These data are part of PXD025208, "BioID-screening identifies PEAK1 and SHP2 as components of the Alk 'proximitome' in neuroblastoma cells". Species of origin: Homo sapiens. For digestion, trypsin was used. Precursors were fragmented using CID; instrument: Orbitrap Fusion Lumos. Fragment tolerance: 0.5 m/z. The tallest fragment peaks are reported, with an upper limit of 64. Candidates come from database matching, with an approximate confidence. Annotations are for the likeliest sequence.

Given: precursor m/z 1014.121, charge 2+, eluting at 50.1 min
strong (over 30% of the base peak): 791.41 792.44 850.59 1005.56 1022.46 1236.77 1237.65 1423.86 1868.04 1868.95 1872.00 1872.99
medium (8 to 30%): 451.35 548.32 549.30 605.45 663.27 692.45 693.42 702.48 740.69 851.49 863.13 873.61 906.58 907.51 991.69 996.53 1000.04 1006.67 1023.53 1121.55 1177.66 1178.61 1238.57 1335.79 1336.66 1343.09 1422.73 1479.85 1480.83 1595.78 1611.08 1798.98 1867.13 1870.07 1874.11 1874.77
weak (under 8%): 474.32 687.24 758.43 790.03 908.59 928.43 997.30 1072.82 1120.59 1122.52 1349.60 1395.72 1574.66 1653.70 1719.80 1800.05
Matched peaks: 451.35 is y1, 548.32 is y2, 605.45 is y3, 692.45 is y4, 740.69 is b9 2+, 791.41 is y5, 850.59 is b2, 851.49 is b2 isotope, 906.58 is y6, 907.51 is b3, 908.59 is b3 isotope, 1005.56 is y7, 1006.67 is y7 isotope, 1022.46 is b4, 1023.53 is b4 isotope, 1120.59 is y8, 1121.55 is b5, 1122.52 is b5 isotope, 1177.66 is y9, 1236.77 is b6, 1335.79 is b7, 1336.66 is b7 isotope, 1422.73 is b8, 1479.85 is b9
Proposed peptides:
1) [TMTpro]-LK[TMTpro]GDVDVSGPK[TMTpro], 99%
Formula: C72[13C]21H158N16[15N]6O26; Theoretical neutral mass: 2026.2244 Da; Explained intensity: 45%; Bonds covered: 9 of 10; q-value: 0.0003; Source protein: Neuroblast differentiation-associated protein AHNAK (AHNAK, Q09666); Protein positions: 3307-3317; Species: Homo sapiens; Measured neutral mass: 2026.227 Da; Order not shown by the fragments: L1-K2